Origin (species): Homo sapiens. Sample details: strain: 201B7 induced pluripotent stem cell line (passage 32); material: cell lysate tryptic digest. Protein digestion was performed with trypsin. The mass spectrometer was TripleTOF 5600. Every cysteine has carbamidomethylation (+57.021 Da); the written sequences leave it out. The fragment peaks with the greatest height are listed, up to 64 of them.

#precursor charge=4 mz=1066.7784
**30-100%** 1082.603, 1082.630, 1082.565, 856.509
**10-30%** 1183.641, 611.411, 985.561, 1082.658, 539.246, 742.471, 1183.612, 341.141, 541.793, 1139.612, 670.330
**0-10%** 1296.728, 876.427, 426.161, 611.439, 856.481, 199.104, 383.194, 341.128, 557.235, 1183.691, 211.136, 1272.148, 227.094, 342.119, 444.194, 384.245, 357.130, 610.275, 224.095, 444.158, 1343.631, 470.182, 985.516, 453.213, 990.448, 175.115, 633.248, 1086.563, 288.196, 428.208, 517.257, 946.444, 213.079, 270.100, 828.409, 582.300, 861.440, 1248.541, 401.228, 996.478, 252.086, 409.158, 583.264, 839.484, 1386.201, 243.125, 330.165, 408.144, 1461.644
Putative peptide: ESASSILASFGLSNEDLEELSRYPDEQLTPENMPLILR
Confidence: about even, 60%
Peak identities: int(ELS) 330.17 | y6 742.47 | b9-18 828.41 | y7-17 839.48 | y7 856.51 | y8 985.56 | y9 1082.60 | y18^2 1086.56 | y21^2 1272.15 | y11 1296.73 | y23^2 1386.20